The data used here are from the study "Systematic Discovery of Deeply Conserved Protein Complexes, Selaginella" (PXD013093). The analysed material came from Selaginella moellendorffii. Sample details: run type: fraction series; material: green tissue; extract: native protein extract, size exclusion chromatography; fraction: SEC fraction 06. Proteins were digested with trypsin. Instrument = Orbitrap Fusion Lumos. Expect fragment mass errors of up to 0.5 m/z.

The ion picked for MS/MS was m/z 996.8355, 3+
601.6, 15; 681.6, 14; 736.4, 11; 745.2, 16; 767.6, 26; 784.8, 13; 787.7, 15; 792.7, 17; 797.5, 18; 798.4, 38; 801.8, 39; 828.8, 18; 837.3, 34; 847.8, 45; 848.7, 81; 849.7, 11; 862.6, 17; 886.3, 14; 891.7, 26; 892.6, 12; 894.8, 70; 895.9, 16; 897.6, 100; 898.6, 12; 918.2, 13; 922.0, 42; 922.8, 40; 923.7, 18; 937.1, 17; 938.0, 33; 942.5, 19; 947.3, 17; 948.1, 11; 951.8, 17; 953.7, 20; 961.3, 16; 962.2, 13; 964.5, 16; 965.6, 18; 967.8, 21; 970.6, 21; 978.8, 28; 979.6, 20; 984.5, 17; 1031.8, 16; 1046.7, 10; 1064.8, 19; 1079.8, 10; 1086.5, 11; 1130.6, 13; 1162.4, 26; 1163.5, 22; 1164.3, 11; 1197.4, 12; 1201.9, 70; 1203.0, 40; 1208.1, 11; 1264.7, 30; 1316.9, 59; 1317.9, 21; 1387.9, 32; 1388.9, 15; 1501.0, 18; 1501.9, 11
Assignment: QNVHTNGPVLDDVVLADPEISEAIADEK
Reliability: probable
Intensity explained: 35%
Bond coverage: 6 of 27
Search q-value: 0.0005
Neutral mass: 2987.485 Da
Order taken from the database: Q1-P8, V9-V14, P18-I20, S21-K28
Fragment ions: y8 = 862.6 | y11 = 1201.9 | y11 2+ = 601.6 | y12 = 1316.9 | y13 = 1387.9 | y14 = 1501.0 | b8 = 848.7 | b14 2+ = 745.2 | b15 2+ = 801.8 | b16 2+ = 837.3 | b17 2+ = 894.8 | b8 iso1 = 849.7 | y11 iso1 = 1203.0 | y12 iso1 = 1317.9 | y13 iso1 = 1388.9 | y14 iso1 = 1501.9